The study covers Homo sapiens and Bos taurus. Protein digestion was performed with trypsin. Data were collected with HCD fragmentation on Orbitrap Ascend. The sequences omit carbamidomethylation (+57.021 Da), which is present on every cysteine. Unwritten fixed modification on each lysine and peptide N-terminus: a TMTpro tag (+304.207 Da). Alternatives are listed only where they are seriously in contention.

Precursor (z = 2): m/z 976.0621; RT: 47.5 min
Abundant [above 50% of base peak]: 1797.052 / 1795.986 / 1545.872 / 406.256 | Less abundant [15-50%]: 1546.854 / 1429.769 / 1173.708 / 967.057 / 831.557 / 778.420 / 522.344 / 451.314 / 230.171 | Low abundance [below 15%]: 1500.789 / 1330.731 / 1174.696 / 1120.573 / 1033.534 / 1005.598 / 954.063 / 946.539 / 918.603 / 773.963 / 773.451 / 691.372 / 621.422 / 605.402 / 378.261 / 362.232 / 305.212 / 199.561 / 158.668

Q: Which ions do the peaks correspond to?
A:
451.31: y1
522.34: y2
621.42: y3
831.56: y5
918.60: y6
1173.71: y9
1545.87: y13
773.45: y13^2+
406.26: b1
778.42: b5
1033.53: b8
1120.57: b9
1330.73: b11
1429.77: b12
1500.79: b13
378.26: a1
967.06: precursor-H2O^2+
305.21: intact tag

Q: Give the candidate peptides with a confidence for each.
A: TPTSSPASSPLVAK (prob. 99%)

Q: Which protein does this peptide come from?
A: Ribosomal RNA processing protein 1 homolog B (RRP1B, Q14684, Homo sapiens), residues 728 to 741.

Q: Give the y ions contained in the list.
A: y1, y2, y3, y5, y6, y9 and y13.

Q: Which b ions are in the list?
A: b1, b5, b8, b9, b11, b12 and b13.

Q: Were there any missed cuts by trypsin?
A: The peptide contains none.